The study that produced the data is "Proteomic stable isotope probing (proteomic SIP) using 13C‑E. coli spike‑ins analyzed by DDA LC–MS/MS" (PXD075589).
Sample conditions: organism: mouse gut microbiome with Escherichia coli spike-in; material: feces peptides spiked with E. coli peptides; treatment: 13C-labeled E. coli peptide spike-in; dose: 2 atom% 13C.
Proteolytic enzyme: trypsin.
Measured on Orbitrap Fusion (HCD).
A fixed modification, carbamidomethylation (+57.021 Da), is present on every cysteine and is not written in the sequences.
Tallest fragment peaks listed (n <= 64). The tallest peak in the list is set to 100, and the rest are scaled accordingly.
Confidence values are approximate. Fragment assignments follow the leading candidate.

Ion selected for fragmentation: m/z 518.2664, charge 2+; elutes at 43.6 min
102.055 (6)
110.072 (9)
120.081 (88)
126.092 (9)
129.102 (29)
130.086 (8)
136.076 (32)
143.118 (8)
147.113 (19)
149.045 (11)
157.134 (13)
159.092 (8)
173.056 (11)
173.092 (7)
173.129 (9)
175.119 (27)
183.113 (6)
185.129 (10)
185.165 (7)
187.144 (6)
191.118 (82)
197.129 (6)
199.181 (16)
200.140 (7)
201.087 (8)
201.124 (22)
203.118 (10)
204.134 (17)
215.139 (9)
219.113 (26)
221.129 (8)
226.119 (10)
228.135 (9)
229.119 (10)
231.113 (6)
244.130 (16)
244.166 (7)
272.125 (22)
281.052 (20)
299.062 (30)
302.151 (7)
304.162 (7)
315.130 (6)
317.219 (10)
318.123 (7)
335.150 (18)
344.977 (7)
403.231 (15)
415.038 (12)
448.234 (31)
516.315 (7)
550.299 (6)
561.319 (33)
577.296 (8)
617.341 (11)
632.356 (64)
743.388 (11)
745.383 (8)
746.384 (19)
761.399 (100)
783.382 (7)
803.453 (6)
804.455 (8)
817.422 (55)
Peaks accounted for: 147.113 y1, 204.134 y2, 317.219 y3, 617.341 y5, 746.384 y6, 817.422 y7, 219.113 b2, 129.102 y1-H2O, 130.086 y1-NH3, 191.118 a2, 315.130 internal AEN, 102.055 Imm-E, 120.081 Imm-F, 159.092 Imm-W
Peptide call: AFAENWLGK - confident, 99%
Mods: none | Elemental formula: C49H70N12O13 | Monoisotopic mass: 1034.5185 Da | Explained intensity: 34% | Cleavages seen: 6 of 8 | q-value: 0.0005 | Neutral mass: 1034.518 Da